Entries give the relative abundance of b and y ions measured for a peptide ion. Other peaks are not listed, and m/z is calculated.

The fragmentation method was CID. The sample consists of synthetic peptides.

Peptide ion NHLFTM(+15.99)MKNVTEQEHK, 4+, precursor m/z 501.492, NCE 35
492.741[100%] y8²⁺
584.620[54%] y14³⁺
488.232[48%] b12³⁺
546.925[40%] y13³⁺
613.309[36%] b5
616.799[33%] b10²⁺
670.315[31%] y5
541.273[27%] y4
252.109[19%] b2
619.619[18%] b15³⁺
622.309[17%] y10²⁺
567.265[15%] b9²⁺
445.218[13%] b11³⁺
746.350[13%] y12²⁺
413.214[10%] y3
667.323[10%] b11²⁺
464.220[9%] y11³⁺
415.208[9%] y10³⁺
695.826[9%] y11²⁺
386.185[8%] y6²⁺
365.193[8%] b3
284.172[7%] y2
371.528[7%] y9³⁺
510.244[7%] b8²⁺
271.140[7%] y4²⁺
771.363[7%] y6
435.719[6%] y7²⁺
378.513[6%] b9³⁺
760.345[5%] b6
556.788[5%] y9²⁺
446.196[5%] b7²⁺
573.932[4%] b14³⁺
512.262[4%] b4
731.844[4%] b12²⁺
257.793[4%] y6³⁺
380.676[3%] b6²⁺
891.385[3%] b7
340.498[3%] b8³⁺
335.661[3%] y5²⁺
819.884[2%] y13²⁺
147.113[2%] y1
530.918[2%] b13³⁺
795.874[2%] b13²⁺
207.111[2%] y3²⁺
870.432[2%] y7
307.158[2%] b5²⁺
860.395[1%] b14²⁺
183.100[1%] b3²⁺
181.096[1%] y4³⁺
224.110[1%] y5³⁺
984.474[1%] y8
142.589[1%] y2²⁺
1019.480[1%] b8
290.815[1%] y7³⁺
876.426[1%] y14²⁺
497.903[1%] y12³⁺
1232.591[1%] b10

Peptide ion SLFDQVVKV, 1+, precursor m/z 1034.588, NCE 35
690.346[100%] b6
789.414[84%] b7
572.377[35%] y5
591.277[21%] b5
917.509[18%] b8
463.219[16%] b4
834.472[16%] y7
444.318[12%] y4
687.404[11%] y6
348.192[5%] b3
345.250[4%] y3
947.556[2%] y8

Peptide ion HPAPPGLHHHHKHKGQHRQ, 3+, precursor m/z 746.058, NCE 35
966.010[100%] y16²⁺
1001.528[34%] y17²⁺
967.499[18%] b17²⁺
1050.055[11%] y18²⁺
890.470[4%] y7
868.957[3%] y14²⁺
235.119[3%] b2
625.316[3%] y5
917.483[3%] y15²⁺
646.845[2%] y10²⁺
715.375[2%] y11²⁺
673.852[1%] b12²⁺
753.411[1%] y6
1018.565[1%] y8
1155.624[1%] y9
578.316[1%] y9²⁺
306.156[1%] b3
440.236[1%] y3
445.739[1%] y7²⁺
898.969[1%] b16²⁺
783.904[1%] y12²⁺
807.426[1%] b8
806.429[1%] b14²⁺
609.805[1%] b11²⁺
944.485[1%] b9
303.178[1%] y2
568.295[1%] y4
1292.683[1%] y10
509.786[1%] y8²⁺
670.367[1%] b7
541.276[1%] b10²⁺
1429.742[1%] y11
557.283[1%] b6
1736.906[1%] y14
403.209[1%] b4
834.940[1%] b15²⁺
1218.603[1%] b11
472.746[1%] b9²⁺
1081.544[1%] b10
313.162[1%] y5²⁺
1346.698[1%] b12
500.262[1%] b5

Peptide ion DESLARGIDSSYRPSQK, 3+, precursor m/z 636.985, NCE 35
476.746[100%] y8²⁺
881.921[95%] b16²⁺
832.939[75%] y15²⁺
957.464[64%] b9
725.850[27%] b13²⁺
732.881[22%] y13²⁺
615.357[18%] y5
789.423[17%] y14²⁺
619.312[15%] y11²⁺
817.892[13%] b15²⁺
459.256[10%] y4
842.437[10%] b8
778.421[10%] y6
245.077[10%] b2
865.453[7%] y7
952.485[6%] y8
729.353[6%] b7
534.259[5%] y9²⁺
697.363[5%] y12²⁺
1067.512[5%] y9
672.331[4%] b6
332.109[4%] b3
590.801[4%] y10²⁺
433.230[3%] y7²⁺
897.461[2%] y16²⁺
774.376[2%] b14²⁺
389.714[2%] y6²⁺
479.235[1%] b9²⁺
1044.496[1%] b10
522.751[1%] b10²⁺
516.230[1%] b5
275.171[1%] y2
362.203[1%] y3
1131.528[1%] b11
1237.617[1%] y11
445.193[1%] b4
647.799[1%] b12²⁺
308.182[1%] y5²⁺
230.132[1%] y4²⁺
1294.591[1%] b12
421.722[1%] b8²⁺

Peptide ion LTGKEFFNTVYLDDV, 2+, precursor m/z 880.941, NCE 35
1137.594[100%] b10
624.288[57%] y5
822.401[54%] b14²⁺
1300.657[33%] b11
764.888[27%] b13²⁺
823.435[25%] b7
824.399[21%] y14²⁺
824.404[21%] y7
938.447[16%] y8
676.366[15%] b6
937.478[15%] b8
1413.741[14%] b12
1038.526[13%] b9
707.374[12%] b12²⁺
1085.515[12%] y9
723.356[10%] y6
461.224[10%] y4
773.875[6%] y13²⁺
650.832[6%] b11²⁺
348.140[5%] y3
745.364[4%] y12²⁺
529.298[3%] b5
1546.742[3%] y13
1232.583[2%] y10
400.255[2%] b4
569.301[2%] b10²⁺
1528.768[2%] b13
1361.626[2%] y11
519.766[1%] b9²⁺
1489.721[1%] y12
1643.795[1%] b14
272.160[1%] b3